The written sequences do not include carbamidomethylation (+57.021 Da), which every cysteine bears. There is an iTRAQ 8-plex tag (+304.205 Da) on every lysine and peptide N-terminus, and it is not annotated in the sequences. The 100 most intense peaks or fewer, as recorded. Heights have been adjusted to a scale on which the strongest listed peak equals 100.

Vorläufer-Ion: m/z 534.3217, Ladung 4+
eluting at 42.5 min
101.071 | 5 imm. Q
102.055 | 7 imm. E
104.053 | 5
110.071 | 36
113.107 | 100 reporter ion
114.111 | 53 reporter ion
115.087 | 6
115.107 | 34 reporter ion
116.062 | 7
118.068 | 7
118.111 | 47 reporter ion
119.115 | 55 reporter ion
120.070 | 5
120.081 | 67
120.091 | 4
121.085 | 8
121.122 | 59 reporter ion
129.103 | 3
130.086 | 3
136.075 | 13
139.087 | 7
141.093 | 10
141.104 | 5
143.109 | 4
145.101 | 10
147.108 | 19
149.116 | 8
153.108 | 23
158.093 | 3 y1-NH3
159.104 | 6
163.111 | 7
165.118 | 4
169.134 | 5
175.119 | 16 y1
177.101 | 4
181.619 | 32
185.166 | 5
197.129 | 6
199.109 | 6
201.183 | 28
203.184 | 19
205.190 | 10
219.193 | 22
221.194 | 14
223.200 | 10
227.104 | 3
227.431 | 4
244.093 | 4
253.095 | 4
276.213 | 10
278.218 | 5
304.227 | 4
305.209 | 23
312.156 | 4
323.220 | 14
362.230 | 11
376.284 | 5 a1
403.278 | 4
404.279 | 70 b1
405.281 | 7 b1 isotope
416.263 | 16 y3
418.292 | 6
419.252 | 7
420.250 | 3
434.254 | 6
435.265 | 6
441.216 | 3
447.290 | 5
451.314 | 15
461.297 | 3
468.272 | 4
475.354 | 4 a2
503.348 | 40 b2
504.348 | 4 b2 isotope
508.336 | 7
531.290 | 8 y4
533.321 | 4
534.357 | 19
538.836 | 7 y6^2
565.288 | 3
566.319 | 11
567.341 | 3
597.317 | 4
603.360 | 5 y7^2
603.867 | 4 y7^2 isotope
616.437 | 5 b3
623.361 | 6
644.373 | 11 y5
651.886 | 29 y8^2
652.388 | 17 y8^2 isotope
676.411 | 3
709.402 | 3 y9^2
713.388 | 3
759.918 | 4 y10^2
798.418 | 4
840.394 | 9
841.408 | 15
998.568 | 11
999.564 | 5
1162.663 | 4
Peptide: VVITDPEKLDQIR
Est. probability: 99%
Mods: only the fixed ones
Formula: C81[13C]14H164N24[15N]2O28
Theoretical neutral mass: 2133.2619 Da
Share of listed intensity explained: 47%
Bonds covered: 11 of 12
Peptide ends: one end was not made by the enzyme

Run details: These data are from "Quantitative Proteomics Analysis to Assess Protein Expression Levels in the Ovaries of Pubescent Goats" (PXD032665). The sample material stems from Capra hircus. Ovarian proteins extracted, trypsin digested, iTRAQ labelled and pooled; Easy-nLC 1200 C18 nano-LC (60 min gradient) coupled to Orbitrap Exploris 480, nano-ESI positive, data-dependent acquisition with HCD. Recorded for this sample: strain: Anhui white goat; material: ovary; itraq mix: prepubertal and pubertal ovaries. Protease used: trypsin.